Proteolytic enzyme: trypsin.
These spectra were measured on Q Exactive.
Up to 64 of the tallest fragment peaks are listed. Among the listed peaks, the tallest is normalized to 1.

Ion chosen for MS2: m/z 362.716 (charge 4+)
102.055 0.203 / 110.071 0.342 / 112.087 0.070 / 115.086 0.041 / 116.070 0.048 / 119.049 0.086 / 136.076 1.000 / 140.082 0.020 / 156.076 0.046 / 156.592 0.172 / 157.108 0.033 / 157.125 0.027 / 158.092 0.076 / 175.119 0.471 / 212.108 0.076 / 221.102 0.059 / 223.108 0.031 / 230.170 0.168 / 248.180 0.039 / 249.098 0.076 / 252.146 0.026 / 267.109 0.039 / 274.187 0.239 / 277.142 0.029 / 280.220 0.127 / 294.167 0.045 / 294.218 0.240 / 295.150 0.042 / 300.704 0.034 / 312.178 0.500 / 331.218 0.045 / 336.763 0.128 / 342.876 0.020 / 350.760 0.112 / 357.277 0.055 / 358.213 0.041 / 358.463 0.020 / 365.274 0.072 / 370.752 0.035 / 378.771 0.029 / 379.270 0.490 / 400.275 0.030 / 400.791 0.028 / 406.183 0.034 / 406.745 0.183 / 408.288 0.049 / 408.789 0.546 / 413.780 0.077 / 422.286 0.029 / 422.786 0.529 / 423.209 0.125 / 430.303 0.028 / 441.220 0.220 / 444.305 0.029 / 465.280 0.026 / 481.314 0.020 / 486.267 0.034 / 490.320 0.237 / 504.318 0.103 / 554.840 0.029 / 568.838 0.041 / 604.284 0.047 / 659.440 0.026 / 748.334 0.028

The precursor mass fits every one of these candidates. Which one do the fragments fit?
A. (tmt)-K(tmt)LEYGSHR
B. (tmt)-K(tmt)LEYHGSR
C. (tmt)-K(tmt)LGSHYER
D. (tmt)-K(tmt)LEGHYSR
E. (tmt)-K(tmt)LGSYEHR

E ((tmt)-K(tmt)LGSYEHR). Compare the matched b and y ions: 7 for A, 4 for B, 7 for C, 4 for D and 12 for E.

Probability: 99%
Annotated peaks: imm E at 102.055 | imm H at 110.071 | imm R-NH3 at 112.087 | imm Y at 136.076 | y2++ at 156.592 | y1-H2O at 157.108 | y1-NH3 at 158.092 | y1 at 175.119 | y3-H2O++ at 212.108 | whole tag at 230.170 | internal-EH-H2O at 249.098 | internal-EH at 267.109 | y2-H2O at 294.167 | b1++ at 294.218 | y2-NH3 at 295.150 | y2 at 312.178 | b2++ at 350.760 | parent-H2O++++ at 358.213 | parent-NH3++++ at 358.463 | b3++ at 379.270 | b4-H2O++ at 413.780 | b4++ at 422.786 | y3-H2O at 423.209 | y3 at 441.220 | b5++ at 504.318 | b6++ at 568.838 | y4 at 604.284 | y6 at 748.334